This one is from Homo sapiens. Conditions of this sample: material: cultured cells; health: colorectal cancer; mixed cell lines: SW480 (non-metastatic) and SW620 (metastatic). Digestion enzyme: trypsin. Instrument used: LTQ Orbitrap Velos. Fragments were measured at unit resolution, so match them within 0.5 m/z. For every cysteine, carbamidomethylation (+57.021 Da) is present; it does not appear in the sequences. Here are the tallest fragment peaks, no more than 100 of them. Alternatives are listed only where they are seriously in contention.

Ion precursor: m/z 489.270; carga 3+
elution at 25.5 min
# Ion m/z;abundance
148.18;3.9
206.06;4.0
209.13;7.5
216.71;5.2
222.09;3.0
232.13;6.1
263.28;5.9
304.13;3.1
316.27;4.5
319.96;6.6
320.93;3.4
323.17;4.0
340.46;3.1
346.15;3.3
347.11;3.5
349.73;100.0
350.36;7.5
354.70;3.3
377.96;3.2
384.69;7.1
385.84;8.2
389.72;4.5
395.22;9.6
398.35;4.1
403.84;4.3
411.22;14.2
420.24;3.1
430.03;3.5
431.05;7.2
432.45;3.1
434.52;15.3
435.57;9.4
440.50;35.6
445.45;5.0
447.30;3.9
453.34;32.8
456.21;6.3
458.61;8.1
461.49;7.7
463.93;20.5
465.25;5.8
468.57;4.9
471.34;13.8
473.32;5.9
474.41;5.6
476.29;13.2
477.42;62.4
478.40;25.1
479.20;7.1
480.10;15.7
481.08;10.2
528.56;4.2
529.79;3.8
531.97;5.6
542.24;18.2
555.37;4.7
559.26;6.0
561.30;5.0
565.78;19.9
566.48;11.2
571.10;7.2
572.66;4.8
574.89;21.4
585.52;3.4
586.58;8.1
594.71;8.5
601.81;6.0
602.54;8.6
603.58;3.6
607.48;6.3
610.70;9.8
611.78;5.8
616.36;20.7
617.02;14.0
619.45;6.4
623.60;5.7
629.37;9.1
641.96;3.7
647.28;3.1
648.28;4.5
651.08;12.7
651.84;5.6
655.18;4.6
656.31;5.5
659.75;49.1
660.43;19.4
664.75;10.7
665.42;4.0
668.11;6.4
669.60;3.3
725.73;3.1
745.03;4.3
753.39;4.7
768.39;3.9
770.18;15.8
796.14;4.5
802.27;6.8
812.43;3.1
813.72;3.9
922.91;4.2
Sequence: HALKWIRPQTSE, almost certain
Formula: C66H104N20O18
Source protein: Zinc finger CCCH domain-containing protein 14 (ZC3H14, Q6PJT7)
Residues: 725-736
Stretches of unproven order: L3-R7, P8-Q9
Marked peaks: y1 = 148.18, y5 = 561.30, y10++ = 629.37, y11++ = 664.75, b2 = 209.13, b7++ = 453.34, b9++ = 565.78, b10++ = 616.36, b11++ = 659.75, b11+++ = 440.50, b11-H2O++ = 651.08